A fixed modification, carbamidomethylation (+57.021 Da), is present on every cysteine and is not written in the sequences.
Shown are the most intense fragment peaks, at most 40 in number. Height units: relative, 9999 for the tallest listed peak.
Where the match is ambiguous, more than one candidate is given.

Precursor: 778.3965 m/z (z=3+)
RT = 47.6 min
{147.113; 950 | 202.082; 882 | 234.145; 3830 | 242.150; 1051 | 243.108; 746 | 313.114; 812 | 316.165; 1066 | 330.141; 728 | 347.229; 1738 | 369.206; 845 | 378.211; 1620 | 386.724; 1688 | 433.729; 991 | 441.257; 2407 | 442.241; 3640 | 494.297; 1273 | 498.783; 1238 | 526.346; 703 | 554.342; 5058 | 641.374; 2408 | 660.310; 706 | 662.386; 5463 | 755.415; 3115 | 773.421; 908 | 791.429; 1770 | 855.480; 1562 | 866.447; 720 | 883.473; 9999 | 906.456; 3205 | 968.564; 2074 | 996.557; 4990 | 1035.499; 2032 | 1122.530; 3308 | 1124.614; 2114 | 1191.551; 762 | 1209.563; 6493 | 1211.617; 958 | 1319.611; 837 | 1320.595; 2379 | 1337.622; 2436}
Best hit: RNGLLSNQLQSSEDEPAFISK (prob. 99%)
Mods: none; Formula: C99H161N29O36; Share of listed intensity explained: 96%; Backbone bonds with an ion: 16 of 20; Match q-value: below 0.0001; Protein's organism: Mus musculus; Order not fixed by the main ion series: R1-L4, P16-A17
Peak identities:
{147.113; 950 <y1> | 202.082; 882 <int. SN> | 234.145; 3830 <y2> | 242.150; 1051 <int. QL> | 243.108; 746 <int. NQ> | 313.114; 812 <unassigned> | 316.165; 1066 <int. PAF> | 330.141; 728 <int. SNQ> | 347.229; 1738 <y3> | 369.206; 845 <b7-H2O²⁺> | 378.211; 1620 <b7²⁺> | 386.724; 1688 <unassigned> | 433.729; 991 <b8-NH3²⁺> | 441.257; 2407 <b4> | 442.241; 3640 <b8²⁺> | 494.297; 1273 <y4> | 498.783; 1238 <b9²⁺> | 526.346; 703 <a5> | 554.342; 5058 <b5> | 641.374; 2408 <b6> | 660.310; 706 <y12-H2O²⁺> | 662.386; 5463 <y6> | 755.415; 3115 <b7> | 773.421; 908 <y7-H2O> | 791.429; 1770 <y7> | 855.480; 1562 <a8> | 866.447; 720 <b8-NH3> | 883.473; 9999 <b8> | 906.456; 3205 <y8> | 968.564; 2074 <a9> | 996.557; 4990 <b9> | 1035.499; 2032 <y9> | 1122.530; 3308 <y10> | 1124.614; 2114 <b10> | 1191.551; 762 <y11-H2O> | 1209.563; 6493 <y11> | 1211.617; 958 <unassigned> | 1319.611; 837 <y12-H2O> | 1320.595; 2379 <y12-NH3> | 1337.622; 2436 <y12>}

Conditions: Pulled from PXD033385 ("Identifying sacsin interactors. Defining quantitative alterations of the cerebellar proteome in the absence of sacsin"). The study's record names Homo sapiens and Mus musculus. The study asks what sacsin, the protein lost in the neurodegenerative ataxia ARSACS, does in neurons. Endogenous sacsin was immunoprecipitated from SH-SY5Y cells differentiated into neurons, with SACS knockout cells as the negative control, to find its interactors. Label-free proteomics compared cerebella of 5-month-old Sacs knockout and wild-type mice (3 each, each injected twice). The sample: strain: C57BL/6; material: cerebellum; genotype: wild type; extract: whole tissue lysate (8 M urea); method: Orbitrap Exploris 480. The proteins were cleaved with trypsin. The experiment used HCD for fragmentation.